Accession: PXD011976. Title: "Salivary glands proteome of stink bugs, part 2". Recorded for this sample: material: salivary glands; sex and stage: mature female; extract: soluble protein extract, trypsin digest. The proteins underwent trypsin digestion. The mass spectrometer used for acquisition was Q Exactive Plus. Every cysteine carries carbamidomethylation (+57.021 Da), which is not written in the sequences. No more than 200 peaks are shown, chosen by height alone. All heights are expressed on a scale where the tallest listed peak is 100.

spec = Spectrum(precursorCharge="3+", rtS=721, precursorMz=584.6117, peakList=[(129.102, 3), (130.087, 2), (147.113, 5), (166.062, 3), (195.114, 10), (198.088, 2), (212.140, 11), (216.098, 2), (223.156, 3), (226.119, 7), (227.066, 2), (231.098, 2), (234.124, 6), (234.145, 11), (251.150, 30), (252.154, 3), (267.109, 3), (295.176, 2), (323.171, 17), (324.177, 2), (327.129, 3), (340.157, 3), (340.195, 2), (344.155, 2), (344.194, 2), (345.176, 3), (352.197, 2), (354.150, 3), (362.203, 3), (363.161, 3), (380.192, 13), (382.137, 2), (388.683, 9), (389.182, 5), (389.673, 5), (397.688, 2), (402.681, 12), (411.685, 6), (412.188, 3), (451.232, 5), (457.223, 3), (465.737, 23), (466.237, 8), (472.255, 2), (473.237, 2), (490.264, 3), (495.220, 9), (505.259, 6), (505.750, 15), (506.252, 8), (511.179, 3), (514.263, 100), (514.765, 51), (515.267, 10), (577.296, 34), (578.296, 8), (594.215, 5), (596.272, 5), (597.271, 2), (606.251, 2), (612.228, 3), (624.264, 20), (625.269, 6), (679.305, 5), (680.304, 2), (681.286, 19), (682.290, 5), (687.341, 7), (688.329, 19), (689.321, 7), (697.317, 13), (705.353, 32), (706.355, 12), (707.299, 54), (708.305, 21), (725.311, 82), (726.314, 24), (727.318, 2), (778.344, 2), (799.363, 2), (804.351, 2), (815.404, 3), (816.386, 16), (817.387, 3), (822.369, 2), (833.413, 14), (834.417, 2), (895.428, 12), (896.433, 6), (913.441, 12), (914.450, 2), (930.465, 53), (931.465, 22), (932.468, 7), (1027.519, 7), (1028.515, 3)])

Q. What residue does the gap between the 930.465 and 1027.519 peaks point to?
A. Here the gap is 97.054, a match for proline (P) with its residue mass of 97.053.

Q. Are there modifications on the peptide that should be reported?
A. No reportable modification.

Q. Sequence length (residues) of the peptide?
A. Residues: 15.

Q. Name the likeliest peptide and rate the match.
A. LHEDETPPQQSQQSK
Match confidence: 99%
Lower-ranked matches: none close

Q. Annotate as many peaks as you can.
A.
- 129.102: y1-H2O
- 130.087: y1-NH3
- 147.113: y1
- 195.114: int PP
- 198.088: int QS-H2O
- 216.098: int QS
- 223.156: a2
- 226.119: int PQ
- 231.098: int ET
- 234.145: y2
- 251.150: b2
- 252.154: b2 isotope
- 267.109: int HE
- 323.171: int PPQ
- 324.177: int PPQ isotope
- 344.155: int QQS
- 344.194: y3-H2O
- 345.176: y3-NH3
- 352.197: a3
- 354.150: b6-H2O^2+
- 362.203: y3
- 363.161: b6^2+
- 380.192: b3
- 382.137: int HED
- 402.681: b7-H2O^2+
- 411.685: b7^2+
- 412.188: b7^2+ isotope
- 451.232: int PPQQ
- 457.223: y8-NH3^2+
- 465.737: y8^2+
- 466.237: y8^2+ isotope
- 472.255: y4-H2O
- 473.237: y4-NH3
- 490.264: y4
- 495.220: b4
- 505.259: y9-H2O^2+
- 505.750: y9-NH3^2+
- 506.252: y9-NH3^2+ isotope
- 511.179: int HEDE
- 514.263: y9^2+
- 514.765: y9^2+ isotope
- 515.267: y9^2+ 2nd isotope
- 577.296: y5
- 578.296: y5 isotope
- 596.272: a5
- 597.271: a5 isotope
- 606.251: b5-H2O
- 624.264: b5
- 625.269: b5 isotope
- 687.341: y6-H2O
- 688.329: y6-NH3
- 697.317: a6
- 705.353: y6
- 706.355: y6 isotope
- 707.299: b6-H2O
- 708.305: b6-H2O isotope
- 725.311: b6
- 726.314: b6 isotope
- 727.318: b6 2nd isotope
- 804.351: b7-H2O
- 815.404: y7-H2O
- 816.386: y7-NH3
- 817.387: y7-NH3 isotope
- 822.369: b7
- 833.413: y7
- 834.417: y7 isotope
- 913.441: y8-NH3
- 914.450: y8-NH3 isotope
- 930.465: y8
- 931.465: y8 isotope
- 932.468: y8 2nd isotope
- 1027.519: y9
- 1028.515: y9 isotope

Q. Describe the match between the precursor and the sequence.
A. The deviation from the calculated m/z of 584.6113 is +0.6 ppm.

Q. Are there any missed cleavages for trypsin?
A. No, none.

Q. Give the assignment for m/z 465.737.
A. The peak at m/z 465.737 is assigned to y8^2+, which represents the last 8 residues (PQQSQQSK), charge 2+.